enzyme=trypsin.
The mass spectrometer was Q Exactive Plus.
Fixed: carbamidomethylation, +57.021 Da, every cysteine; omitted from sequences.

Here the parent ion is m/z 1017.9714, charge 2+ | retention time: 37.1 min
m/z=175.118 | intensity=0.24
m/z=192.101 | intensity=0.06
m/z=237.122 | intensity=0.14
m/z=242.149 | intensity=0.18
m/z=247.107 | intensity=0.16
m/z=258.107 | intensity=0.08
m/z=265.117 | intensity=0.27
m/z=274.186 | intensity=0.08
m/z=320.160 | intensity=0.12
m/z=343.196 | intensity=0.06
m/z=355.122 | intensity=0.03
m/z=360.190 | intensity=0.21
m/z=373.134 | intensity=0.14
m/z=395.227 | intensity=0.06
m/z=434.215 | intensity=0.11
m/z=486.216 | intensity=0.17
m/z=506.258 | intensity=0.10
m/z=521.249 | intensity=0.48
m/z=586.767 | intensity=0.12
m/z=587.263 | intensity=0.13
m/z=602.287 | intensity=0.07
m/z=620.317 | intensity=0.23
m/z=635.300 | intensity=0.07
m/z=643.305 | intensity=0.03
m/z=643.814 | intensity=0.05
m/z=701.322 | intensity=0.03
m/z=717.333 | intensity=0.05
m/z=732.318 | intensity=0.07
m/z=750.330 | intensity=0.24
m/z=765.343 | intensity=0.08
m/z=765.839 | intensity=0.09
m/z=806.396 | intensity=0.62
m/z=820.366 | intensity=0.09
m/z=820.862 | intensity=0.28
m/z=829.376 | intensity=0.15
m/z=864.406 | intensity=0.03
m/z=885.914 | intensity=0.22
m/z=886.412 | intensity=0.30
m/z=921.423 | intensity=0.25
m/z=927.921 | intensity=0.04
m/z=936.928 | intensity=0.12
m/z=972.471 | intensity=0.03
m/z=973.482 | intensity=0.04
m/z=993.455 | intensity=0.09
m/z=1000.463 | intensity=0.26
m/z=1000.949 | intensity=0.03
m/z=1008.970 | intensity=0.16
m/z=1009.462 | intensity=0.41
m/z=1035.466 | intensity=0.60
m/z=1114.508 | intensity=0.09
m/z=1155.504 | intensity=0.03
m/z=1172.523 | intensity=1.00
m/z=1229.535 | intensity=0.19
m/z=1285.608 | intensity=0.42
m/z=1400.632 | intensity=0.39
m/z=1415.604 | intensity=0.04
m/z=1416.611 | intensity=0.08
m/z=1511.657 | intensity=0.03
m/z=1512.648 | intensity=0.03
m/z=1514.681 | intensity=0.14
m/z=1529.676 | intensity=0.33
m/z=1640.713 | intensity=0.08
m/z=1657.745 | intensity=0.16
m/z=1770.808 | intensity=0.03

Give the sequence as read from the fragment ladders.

The precursor ion (m/z 1017.9714, charge 2+) has a neutral mass of 2033.928 Da.

y-ion ladder, read starting at the C-terminus, from H2O plus a proton (19.018):
y1 175.118: +156.100 = R
y2 274.186: +99.068 = V
y3 434.215: +160.029 = C(+57.02)
y4 521.249: +87.034 = S
y5 620.317: +99.068 = V
y6 806.396: +186.079 = W
y7 921.423: +115.027 = D
y8 1035.466: +114.043 = N
y9 1172.523: +137.057 = H
y10 1285.608: +113.085 = L/I
y11 1400.632: +115.024 = D
y12 1529.676: +129.044 = E
y13 1657.745: +128.069 = Q
Beyond the last y ion, up to the whole peptide (MH+): 377.19 = residues not identified by this step

b series (read from the N-terminus; start 1.007, a proton):
b2 265.117: +264.110 = a gap that may be T + Y (this step gives no order)
b4 506.258: +241.141 = a gap that may be L/I + Q (this step gives no order)
b5 635.300: +129.042 = E
b6 750.330: +115.030 = D
b8 1000.463: +250.133 = a gap that may be H + L/I (this step gives no order)
b9 1114.508: +114.045 = N
b10 1229.535: +115.027 = D
b11 1415.604: +186.069 = W
b12 1514.681: +99.077 = V

Between the cleavages of b 265.117 and y 1657.745, by the precursor mass: 113.08 = L/I

Partial sequence: [gap 264.110]LQEDLHNDWVSCVR. Each L may be isoleucine.

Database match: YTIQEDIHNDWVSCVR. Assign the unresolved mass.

264.110 = YT (calculated 264.111)
Whole peptide: calculated 2033.927 Da, measured 2033.928.

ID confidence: 99%
Matched peaks:
175.118: y1
237.122: a2
242.149: internal-IQ
247.107: b2-H2O
258.107: internal-QE
265.117: b2
274.186: y2
343.196: internal-TIQ
355.122: internal-QED-H2O
360.190: b3-H2O
373.134: internal-QED
434.215: y3
486.216: internal-IQED
506.258: b4
521.249: y4
586.767: y9++
620.317: y5
635.300: b5
643.305: y10++
732.318: b6-H2O
750.330: b6
765.343: y12++
765.839: y12++ isotope
806.396: y6
820.366: y13-H2O++
820.862: y13-NH3++
829.376: y13++
885.914: y14++
886.412: y14++ isotope
921.423: y7
927.921: y15-NH3++
972.471: a8
973.482: a8 isotope
1000.463: b8
1008.970: prec-H2O++
1009.462: prec-NH3++
1035.466: y8
1114.508: b9
1155.504: y9-NH3
1172.523: y9
1229.535: b10
1285.608: y10
1400.632: y11
1415.604: b11
1511.657: y12-H2O
1512.648: y12-NH3
1514.681: b12
1529.676: y12
1640.713: y13-NH3
1657.745: y13
1770.808: y14